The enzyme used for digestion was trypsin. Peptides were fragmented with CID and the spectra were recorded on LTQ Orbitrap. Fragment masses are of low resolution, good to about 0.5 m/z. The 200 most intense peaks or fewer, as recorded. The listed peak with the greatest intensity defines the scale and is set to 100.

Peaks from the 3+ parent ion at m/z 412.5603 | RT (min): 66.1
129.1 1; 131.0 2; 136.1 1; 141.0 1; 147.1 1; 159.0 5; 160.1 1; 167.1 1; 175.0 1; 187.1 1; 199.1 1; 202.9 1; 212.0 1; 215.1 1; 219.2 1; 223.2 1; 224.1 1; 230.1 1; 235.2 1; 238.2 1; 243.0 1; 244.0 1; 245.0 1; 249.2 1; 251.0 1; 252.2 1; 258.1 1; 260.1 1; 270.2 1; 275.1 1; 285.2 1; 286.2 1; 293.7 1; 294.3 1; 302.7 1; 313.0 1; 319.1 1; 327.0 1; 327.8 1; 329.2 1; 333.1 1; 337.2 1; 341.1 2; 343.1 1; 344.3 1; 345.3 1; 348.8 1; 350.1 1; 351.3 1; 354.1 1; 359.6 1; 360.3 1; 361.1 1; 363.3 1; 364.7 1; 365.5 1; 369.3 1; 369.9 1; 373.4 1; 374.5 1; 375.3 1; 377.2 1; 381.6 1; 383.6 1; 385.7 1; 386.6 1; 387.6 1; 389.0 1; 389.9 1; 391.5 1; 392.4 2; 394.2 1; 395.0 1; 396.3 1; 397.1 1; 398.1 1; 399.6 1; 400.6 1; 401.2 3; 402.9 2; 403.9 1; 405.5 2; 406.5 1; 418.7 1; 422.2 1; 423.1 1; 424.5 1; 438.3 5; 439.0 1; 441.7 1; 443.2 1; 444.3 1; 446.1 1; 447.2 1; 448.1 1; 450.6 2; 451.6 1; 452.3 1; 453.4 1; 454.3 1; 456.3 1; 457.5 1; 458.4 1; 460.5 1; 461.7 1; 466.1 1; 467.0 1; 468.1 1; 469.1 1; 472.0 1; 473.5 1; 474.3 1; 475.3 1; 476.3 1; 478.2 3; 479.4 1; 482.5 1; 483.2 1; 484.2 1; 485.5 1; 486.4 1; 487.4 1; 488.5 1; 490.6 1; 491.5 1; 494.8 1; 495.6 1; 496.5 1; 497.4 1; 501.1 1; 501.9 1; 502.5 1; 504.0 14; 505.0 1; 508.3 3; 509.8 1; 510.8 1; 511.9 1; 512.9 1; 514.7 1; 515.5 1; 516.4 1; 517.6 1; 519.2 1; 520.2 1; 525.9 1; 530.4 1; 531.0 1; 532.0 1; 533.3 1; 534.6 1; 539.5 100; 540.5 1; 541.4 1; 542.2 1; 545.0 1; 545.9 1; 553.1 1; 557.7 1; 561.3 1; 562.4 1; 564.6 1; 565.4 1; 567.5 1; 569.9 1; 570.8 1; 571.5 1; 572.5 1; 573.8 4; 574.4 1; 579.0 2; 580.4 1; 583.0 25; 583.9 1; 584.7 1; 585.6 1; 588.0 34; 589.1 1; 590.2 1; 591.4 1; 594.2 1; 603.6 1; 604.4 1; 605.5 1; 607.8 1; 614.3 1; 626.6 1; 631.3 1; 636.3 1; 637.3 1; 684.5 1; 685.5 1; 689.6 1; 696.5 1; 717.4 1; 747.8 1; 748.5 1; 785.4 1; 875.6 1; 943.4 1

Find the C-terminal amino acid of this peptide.
Lysine (K)

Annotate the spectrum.
m/z 438.3: y8^2
m/z 504.0: y9^2 +M
m/z 539.5: y10^2 +A
m/z 583.0: y11^2 +S
m/z 159.0: b2 +AS
m/z 573.8: y11-18^2

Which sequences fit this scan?
ASAMSAIESIKK
Certainty: confident

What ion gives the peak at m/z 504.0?
It is y9^2 at m/z 504.0: the last 9 residues (MSAIESIKK), charge 2+.